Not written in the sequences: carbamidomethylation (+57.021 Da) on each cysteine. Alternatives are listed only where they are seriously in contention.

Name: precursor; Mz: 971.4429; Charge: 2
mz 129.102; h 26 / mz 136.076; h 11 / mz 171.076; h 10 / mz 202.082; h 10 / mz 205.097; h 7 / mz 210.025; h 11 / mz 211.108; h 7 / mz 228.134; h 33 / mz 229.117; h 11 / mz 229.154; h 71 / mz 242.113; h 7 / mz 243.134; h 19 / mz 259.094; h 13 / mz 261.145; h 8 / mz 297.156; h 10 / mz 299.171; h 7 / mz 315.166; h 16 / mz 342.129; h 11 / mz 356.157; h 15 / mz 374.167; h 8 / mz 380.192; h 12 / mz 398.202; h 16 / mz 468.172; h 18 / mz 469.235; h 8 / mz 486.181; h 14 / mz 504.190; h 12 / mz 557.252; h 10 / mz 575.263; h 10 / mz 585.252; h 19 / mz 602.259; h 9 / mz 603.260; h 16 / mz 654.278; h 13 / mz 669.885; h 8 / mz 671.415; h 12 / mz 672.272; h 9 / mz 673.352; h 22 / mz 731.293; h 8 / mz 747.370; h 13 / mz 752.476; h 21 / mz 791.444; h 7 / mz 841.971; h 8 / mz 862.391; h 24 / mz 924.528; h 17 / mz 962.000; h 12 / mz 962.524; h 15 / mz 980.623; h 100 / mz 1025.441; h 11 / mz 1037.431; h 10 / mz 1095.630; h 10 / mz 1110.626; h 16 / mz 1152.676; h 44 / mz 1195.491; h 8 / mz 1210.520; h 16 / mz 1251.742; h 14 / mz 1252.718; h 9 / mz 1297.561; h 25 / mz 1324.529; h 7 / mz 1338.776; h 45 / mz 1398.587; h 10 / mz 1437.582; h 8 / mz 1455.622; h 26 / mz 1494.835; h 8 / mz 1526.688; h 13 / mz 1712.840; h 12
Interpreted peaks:
Imm-Y	136.076
int SGG	202.082
b2-17	211.108
b2	228.134
y2-18	243.134
y2	261.145
b3-18	297.156
b3	315.166
int NSTA	374.167
b4-18	398.202
b5-18	469.235
y6	747.370
y7	862.391
y8	1025.441
y11	1210.520
y12	1297.561
y14	1455.622
y15	1526.688
Proposed sequence: LNSTAGTSGGAYDHSYVEL (near certain)
Modifications: none
Molecular formula: C83H124N22O32
Mass error: -2.0 ppm
Matched intensity: 26%
Bonds covered: 10 of 18
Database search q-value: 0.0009
From protein: Heterogeneous nuclear ribonucleoprotein H2 (HNRNPH2, P55795)

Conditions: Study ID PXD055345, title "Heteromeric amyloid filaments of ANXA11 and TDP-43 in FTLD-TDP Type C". This one is from Homo sapiens. Sample conditions: material: prefrontal cortex, sarkosyl-insoluble filament extract; clinical group: FTLD-TDP type C; extract: sarkosyl-insoluble, chymotrypsin digest; fraction: 2. Protease: chymotrypsin. Instrument used: Q Exactive Plus. Fragmentation used: HCD.